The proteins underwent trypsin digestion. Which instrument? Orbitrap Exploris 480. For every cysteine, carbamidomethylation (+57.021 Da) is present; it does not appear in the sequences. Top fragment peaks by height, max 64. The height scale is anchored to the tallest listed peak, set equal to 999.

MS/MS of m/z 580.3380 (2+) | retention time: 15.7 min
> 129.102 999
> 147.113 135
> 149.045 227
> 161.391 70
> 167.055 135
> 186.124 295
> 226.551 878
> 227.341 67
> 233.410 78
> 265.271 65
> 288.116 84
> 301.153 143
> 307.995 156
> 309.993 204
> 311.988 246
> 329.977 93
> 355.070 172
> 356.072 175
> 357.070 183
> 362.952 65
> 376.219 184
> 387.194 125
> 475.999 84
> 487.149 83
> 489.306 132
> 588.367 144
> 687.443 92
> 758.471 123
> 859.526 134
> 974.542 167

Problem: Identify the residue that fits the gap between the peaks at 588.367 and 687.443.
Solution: It works out to 99.076, which fits valine (V) (residue mass 99.068).

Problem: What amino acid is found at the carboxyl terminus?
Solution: K = lysine.

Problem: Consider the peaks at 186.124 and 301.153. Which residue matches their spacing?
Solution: Gap of 115.029 observed, consistent with residue mass 115.027 for aspartate (D).

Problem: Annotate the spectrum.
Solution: {"y1-18": 129.102, "y1": 147.113, "b2": 186.124, "b3": 301.153, "y3": 376.219, "y4": 489.306, "y5": 588.367, "y6": 687.443, "y7": 758.471, "y8": 859.526, "y9": 974.542}

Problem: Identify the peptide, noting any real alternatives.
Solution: {"GKDTAVVITQK": "99%"}

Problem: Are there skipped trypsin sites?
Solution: n = 1; after K2.

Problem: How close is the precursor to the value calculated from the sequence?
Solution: The calculated m/z is 580.3377, so the error is +0.5 ppm.

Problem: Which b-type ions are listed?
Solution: b2 and b3.

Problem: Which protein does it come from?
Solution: Proteasome subunit alpha type (DAEQUDRAFT_767514, A0A165NHV2, Daedalea quercina), residues 41 to 51 (other genes whose proteins hold it: 1).